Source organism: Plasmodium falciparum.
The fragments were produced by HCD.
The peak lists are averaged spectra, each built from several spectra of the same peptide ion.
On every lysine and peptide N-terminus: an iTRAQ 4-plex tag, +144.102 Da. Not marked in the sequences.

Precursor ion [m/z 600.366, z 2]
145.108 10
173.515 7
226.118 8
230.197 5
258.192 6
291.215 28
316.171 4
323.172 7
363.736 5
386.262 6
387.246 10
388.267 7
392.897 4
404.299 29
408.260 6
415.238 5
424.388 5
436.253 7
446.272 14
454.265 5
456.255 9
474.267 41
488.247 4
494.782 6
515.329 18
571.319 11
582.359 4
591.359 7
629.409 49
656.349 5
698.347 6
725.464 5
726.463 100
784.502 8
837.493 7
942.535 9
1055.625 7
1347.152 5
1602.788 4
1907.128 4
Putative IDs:
- LSEPPQIK: high
PTMs: only the fixed ones
Chemical formula: C49[13C]6H94N12[15N]2O15
Matched intensity: 76%
Backbone bonds with an ion: 5 of 7
Order not fixed by the main ion series: S2-E3, P5-Q6
Ions assigned: 726.463 = y5 | 629.409 = y4 | 474.267 = b3 | 404.299 = y2 | 291.215 = y1 | 515.329 = y3-NH3 | 446.272 = a3 | 571.319 = b4 | 145.108 = intact tag | 456.255 = b3-H2O | 942.535 = y7 | 226.118 = internal PQ | 323.172 = internal PPQ | 591.359 = prec-H2O^2 | 436.253 = internal PPQI | 837.493 = y6-H2O | 258.192 = b1 | 363.736 = y5^2 | 230.197 = a1